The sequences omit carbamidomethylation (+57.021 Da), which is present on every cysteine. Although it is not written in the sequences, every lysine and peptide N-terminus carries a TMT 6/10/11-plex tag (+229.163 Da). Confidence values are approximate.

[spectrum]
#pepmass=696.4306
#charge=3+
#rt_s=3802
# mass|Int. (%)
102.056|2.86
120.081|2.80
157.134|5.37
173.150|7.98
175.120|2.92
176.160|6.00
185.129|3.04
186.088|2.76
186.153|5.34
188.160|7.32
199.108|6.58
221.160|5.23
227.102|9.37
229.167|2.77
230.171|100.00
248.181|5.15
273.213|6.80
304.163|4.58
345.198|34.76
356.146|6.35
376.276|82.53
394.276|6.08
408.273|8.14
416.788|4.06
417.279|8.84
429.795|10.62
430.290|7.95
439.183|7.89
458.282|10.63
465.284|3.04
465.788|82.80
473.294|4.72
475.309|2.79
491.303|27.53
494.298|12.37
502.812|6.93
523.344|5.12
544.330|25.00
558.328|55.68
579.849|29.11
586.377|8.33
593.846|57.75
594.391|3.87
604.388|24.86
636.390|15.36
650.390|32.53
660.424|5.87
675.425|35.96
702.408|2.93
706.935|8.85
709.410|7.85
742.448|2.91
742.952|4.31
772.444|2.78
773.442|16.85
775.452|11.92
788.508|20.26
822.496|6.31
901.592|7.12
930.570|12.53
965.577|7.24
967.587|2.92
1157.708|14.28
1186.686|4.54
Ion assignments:
376.276 y1 +K
491.303 y2 +D
604.388 y3 +L
675.425 y4 +A
788.508 y5 +L
901.592 y6 +L
1157.708 y9 +GQA
345.198 b1 +D
458.282 b2 +I
408.273 b3^2+ +K
930.570 b4 +N[Deamidated]
465.788 b4^2+
494.298 b5^2+ +G
558.328 b6^2+ +Q
1186.686 b7 +A
593.846 b7^2+
650.390 b8^2+ +L
706.935 b9^2+ +L
742.448 b10^2+ +A
473.294 y2-H2O
586.377 y3-H2O
430.290 a2
157.134 int AL-CO
185.129 int AL
186.088 int GQ
230.171 whole tag
742.952 b10^2+ M+1
Candidate: DIKN[Deamidated]GQALLALDK [firm, 99%]
Formula: C85[13C]12H166N19[15N]3O27
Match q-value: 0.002
Precursor neutral mass: 2086.270 Da
Residues the ladder does not order: none

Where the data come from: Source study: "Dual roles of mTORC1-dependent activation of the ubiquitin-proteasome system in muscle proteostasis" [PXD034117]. Biological source: Mus musculus. Sample details: material: skeletal muscle. For digestion, trypsin was used. Mass spectrometer: Q Exactive HF.